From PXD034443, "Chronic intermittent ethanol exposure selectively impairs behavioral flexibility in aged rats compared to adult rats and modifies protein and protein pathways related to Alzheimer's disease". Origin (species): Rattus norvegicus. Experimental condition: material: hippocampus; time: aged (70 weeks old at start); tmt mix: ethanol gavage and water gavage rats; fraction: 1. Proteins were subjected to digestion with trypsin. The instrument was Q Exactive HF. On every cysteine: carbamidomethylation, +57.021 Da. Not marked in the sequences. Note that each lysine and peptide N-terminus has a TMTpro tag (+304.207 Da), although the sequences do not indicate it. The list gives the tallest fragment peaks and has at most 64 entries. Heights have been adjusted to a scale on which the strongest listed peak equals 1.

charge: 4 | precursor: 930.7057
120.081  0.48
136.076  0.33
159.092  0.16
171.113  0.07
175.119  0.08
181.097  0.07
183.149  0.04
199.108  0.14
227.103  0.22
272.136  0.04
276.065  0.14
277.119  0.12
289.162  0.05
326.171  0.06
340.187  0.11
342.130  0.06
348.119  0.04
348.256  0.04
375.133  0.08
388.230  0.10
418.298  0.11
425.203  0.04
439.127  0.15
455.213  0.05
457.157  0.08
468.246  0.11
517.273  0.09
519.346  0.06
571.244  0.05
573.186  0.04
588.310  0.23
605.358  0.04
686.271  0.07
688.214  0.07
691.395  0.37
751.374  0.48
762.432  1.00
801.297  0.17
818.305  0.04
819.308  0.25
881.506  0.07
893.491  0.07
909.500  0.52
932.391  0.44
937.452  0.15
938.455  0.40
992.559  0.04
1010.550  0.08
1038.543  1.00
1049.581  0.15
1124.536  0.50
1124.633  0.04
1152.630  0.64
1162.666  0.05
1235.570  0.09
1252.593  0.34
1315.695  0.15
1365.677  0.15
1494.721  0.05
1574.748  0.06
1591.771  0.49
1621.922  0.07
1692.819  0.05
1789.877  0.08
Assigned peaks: 175.12 is y1 | 289.16 is y2 | 388.23 is y3 | 517.27 is y4 | 588.31 is y5 | 751.37 is y6 | 937.45 is y7 | 938.46 is y15^2+ | 418.30 is b1 | 519.35 is b2 | 691.40 is b4 | 762.43 is b5 | 909.50 is b6 | 1038.54 is b7 | 272.14 is y2-NH3 | 881.51 is a6 | 1010.55 is a7 | 171.11 is int(PT-CO) | 181.10 is int(PT-H2O) | 199.11 is int(PT) | 227.10 is int(PE) | 276.07 is int(CD) | 277.12 is int(FE) | 340.19 is int(PEI) | 375.13 is int(CDV) | 425.20 is int(PTPE) | 439.13 is int(YCD) | 468.25 is int(PEIQ) | 120.08 is immonium F | 136.08 is immonium Y | 159.09 is immonium W
Best candidate: LTGDAFELYCDVVGSPTPEIQWWYAEVNR
ID confidence: 99%
Theoretical neutral mass: 3718.7938 Da; Error: -0.0 ppm; Intensity explained: 61%; Cleavages seen: 14 of 28; Source protein: Neuroplastin (Nptn, P97546); Species: Rattus norvegicus